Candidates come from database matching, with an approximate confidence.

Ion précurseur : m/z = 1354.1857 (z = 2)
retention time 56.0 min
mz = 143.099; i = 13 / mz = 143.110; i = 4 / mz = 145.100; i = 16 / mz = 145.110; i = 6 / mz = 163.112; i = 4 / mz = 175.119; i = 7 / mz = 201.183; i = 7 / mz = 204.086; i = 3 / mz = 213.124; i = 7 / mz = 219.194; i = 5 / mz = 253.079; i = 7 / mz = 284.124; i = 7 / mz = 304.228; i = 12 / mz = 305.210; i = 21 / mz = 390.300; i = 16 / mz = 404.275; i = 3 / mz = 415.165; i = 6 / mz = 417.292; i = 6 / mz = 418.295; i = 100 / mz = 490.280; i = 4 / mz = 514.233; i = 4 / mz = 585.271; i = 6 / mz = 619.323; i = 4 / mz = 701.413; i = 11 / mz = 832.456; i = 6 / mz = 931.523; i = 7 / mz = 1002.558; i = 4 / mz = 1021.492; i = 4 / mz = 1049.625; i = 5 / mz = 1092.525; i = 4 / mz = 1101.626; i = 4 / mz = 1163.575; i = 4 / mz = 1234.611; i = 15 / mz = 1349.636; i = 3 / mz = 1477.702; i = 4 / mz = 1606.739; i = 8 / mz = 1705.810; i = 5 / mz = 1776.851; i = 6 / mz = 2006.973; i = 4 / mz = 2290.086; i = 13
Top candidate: [+304.2054]-LPADMVAVEQDAAAATTEEMIAR, confident, 99%
Elemental formula: C107[13C]7H191N30[15N]O40S2
Error: +2.1 ppm
Precursor neutral mass: 2706.357 Da
Order not shown by the fragments: P2-D4, A15-E18, M20-A22
Labelled peaks:
  175.12 y1
  284.12 PAD internal
  305.21 tag ion
  390.30 a1
  415.17 PADM internal
  418.30 b1
  490.28 y4
  514.23 PADMV internal
  585.27 PADMVA internal
  619.32 y5
  701.41 b4
  832.46 b5
  931.52 b6
  1002.56 b7
  1021.49 y9
  1092.53 y10
  1101.63 b8
  1163.58 y11
  1234.61 y12
  1349.64 y13
  1477.70 y14
  1606.74 y15
  1705.81 y16
  1776.85 y17
  2006.97 y19
  2290.09 y22

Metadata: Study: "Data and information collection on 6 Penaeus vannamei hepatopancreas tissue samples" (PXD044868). Derived from Penaeus vannamei. The sample: material: hepatopancreas; treatment: white spot syndrome virus infection; time: 12 h post infection. Protease: trypsin. For these measurements the instrument was Q Exactive HF.